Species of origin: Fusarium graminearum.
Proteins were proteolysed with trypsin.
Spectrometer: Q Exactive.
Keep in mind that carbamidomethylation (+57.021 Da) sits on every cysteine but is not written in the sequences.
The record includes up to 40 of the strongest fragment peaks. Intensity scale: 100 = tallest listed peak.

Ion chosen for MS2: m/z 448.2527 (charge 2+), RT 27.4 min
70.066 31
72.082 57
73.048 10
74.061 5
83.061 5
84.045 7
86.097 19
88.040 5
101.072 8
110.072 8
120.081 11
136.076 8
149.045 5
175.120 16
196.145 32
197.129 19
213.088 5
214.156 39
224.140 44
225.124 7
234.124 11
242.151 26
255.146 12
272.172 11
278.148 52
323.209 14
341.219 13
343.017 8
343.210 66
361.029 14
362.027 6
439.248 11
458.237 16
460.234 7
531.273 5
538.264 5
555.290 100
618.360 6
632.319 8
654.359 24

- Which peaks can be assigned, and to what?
  y1 +R 175.120 | y2 +P 272.172 | y3 +A 343.210 | y4 +D 458.237 | y5 +P 555.290 | y5(2+) 278.148 | y6 +V 654.359 | b2 +QL 242.151 | b3 +V 341.219 | y2-NH3 255.146 | y5-NH3 538.264 | b2-H2O 224.140 | b2-NH3 225.124 | b3-H2O 323.209 | a1 101.072 | a2 214.156 | precursor-H2O(2+) 439.248 | internal-VP 197.129 | internal-PD 213.088 | Imm-P 70.066 | Imm-V 72.082 | Imm-Q-NH3 84.045 | Imm-L/I 86.097 | Imm-D 88.040

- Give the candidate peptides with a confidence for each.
  1) QLVPDAPR | confident